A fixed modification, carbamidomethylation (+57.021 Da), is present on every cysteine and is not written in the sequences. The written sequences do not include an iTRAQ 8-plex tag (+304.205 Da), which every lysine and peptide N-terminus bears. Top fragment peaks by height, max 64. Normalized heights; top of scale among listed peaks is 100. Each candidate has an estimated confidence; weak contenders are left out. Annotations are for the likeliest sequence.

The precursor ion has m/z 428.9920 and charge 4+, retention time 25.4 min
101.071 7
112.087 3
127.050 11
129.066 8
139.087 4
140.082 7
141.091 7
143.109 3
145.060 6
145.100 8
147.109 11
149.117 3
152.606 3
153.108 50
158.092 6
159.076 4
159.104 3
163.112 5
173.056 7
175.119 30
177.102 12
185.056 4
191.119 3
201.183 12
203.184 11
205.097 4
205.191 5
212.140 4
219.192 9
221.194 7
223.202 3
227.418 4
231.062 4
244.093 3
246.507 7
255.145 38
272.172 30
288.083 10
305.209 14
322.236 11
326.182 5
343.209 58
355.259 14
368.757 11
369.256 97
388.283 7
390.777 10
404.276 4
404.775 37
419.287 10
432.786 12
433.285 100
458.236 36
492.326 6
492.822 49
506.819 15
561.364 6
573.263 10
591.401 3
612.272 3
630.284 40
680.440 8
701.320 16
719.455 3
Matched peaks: [(175.119, "y1 +R"), (272.172, "y2 +P"), (343.209, "y3 +A"), (458.236, "y4 +D"), (573.263, "y5 +D"), (630.284, "y6 +G"), (701.320, "y7 +A"), (369.256, "b1²⁺ +K"), (404.775, "b2²⁺ +A"), (433.285, "b3²⁺ +G"), (506.819, "b4²⁺ +F"), (158.092, "y1-NH3"), (255.145, "y2-NH3"), (326.182, "y3-NH3"), (612.272, "y6-H2O"), (101.071, "internal-AG-CO"), (129.066, "internal-AG"), (145.060, "internal-GD-CO"), (173.056, "internal-GD"), (177.102, "internal-GF-CO"), (205.097, "internal-GF"), (231.062, "internal-DD"), (244.093, "internal-AGD"), (288.083, "internal-GDD"), (112.087, "immonium R-NH3")]
ID: KAGFAGDDAPR
Chance of being right: 99%
Mods: only the fixed ones
Formula: C61[13C]14H121N21[15N]2O22
Precursor error: -4.5 ppm
Cleavages seen: 10 of 10
Observed mass: 1711.939 Da
Specificity: one end was not made by the enzyme
Order taken from the database: none

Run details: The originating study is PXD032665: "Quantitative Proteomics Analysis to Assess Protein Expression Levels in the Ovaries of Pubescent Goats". This one is from Capra hircus. Recorded for this sample: strain: Anhui white goat; material: ovary; itraq mix: prepubertal and pubertal ovaries. The protease here was trypsin. MS instrument: Q Exactive HF.